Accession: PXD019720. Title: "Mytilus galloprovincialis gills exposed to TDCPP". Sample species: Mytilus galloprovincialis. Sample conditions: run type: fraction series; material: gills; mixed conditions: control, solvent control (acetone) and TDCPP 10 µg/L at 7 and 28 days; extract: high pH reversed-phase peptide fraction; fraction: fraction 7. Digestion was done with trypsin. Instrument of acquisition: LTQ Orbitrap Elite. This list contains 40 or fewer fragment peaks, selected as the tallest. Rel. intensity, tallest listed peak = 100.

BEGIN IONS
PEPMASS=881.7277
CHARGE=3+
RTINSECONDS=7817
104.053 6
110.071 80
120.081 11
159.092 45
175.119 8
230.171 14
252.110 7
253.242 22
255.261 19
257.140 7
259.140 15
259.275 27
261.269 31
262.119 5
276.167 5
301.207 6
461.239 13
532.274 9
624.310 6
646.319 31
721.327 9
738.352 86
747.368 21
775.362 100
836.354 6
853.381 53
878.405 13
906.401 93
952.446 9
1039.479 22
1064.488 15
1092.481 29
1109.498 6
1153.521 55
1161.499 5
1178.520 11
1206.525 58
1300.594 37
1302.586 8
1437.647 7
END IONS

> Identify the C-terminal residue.
Arginine (R)

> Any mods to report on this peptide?
Yes, the following: a TMT 6/10/11-plex tag on the N-terminus, carbamidomethylation on C2 and deamidation on N14.

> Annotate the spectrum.
175.119 is y1 +R | 276.167 is y2 +T | 624.310 is y5 +SFN | 738.352 is y6 +N | 853.381 is y7 +N(+0.98) | 952.446 is y8 +V | 1039.479 is y9 +S | 1153.521 is y10 +N | 1300.594 is y11 +F | 1437.647 is y12 +H | 301.207 is b1 +(+229.16)-A | 461.239 is b2 +C(+57.02) | 532.274 is b3 +A | 646.319 is b4 +N | 775.362 is b5 +E | 906.401 is b6 +M | 1092.481 is b7 +W | 1206.525 is b8 +N | 259.140 is y2-NH3 | 721.327 is y6-NH3 | 836.354 is y7-NH3 | 747.368 is a5 | 878.405 is a6 | 1064.488 is a7 | 252.110 is internal NH | 262.119 is internal FN | 104.053 is M immonium | 110.071 is H immonium | 120.081 is F immonium | 159.092 is W immonium | 230.171 is cleaved tag

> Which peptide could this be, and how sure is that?
(+229.16)-AC(+57.02)ANEMWNHFNSVN(+0.98)NSFNTR
Confidence: 0.99
Close rivals: none found

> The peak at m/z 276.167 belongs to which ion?
The identity of the m/z 276.167 peak is y2: the last 2 residues (TR), charge 1+.

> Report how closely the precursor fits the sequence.
That is an error of +0.7 ppm, since the calculated m/z is 881.7271.

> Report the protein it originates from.
Tektin (MGAL_10B037938, A0A8B6HQ37), residues 325 to 344.